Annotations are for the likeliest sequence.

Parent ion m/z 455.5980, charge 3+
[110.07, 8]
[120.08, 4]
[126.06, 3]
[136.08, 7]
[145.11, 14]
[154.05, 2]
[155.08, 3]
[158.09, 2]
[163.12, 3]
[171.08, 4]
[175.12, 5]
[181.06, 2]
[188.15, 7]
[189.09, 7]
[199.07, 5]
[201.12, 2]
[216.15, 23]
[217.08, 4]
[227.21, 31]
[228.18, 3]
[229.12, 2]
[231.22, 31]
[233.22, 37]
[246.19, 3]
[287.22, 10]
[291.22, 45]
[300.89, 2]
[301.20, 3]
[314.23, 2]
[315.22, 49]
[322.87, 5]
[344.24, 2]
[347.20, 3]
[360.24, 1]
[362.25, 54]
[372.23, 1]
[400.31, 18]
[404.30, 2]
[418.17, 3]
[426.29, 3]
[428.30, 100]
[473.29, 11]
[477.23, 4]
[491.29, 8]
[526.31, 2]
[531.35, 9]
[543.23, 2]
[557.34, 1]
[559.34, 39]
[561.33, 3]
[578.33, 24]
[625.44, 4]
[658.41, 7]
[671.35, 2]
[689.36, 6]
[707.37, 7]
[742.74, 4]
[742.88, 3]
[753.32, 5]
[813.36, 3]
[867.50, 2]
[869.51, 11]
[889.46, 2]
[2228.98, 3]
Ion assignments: intact tag at 145.11, a1 at 188.15, int(ES-CO) at 189.09, int(ES-H2O) at 199.07, int(VE-CO) at 201.12, b1 at 216.15, int(ES) at 217.08, int(VE) at 229.12, a2 at 287.22, y1 at 291.22, b2 at 315.22, y2-H2O at 344.24, y2 at 362.25, a3 at 400.31, b3 at 428.30, y3-H2O at 473.29, y3 at 491.29, a4 at 531.35, b4 at 559.34, y4 at 578.33, b5 at 658.41, y5-H2O at 689.36, y5 at 707.37
Leading candidate: (itraq4)-AVLMVESEAK(itraq4) - probable
Modified residues: an iTRAQ 4-plex tag on the N-terminus and an iTRAQ 4-plex tag on K10 | Chemical formula: C54[13C]6H105N13[15N]2O18S | Intensity explained: 67% | Bond coverage: 9 of 9 | From protein: Polyribonucleotide nucleotidyltransferase (pnp, Q5F9Q7) | Position in protein: 185-194 | Order taken from the database: none

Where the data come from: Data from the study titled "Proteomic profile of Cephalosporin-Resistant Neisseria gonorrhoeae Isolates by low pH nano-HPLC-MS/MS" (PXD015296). The origin of the sample is Neisseria gonorrhoeae. Experimental condition: material: cells; medium: GC agar; time: 20 h growth; extract: whole-cell lysate, tryptic peptides; itraq channels: reference strain ATCC 49226 (114) and three cephalosporin-resistant clinical isolates (115, 116, 117). The proteins underwent trypsin digestion. Data acquired on Q Exactive.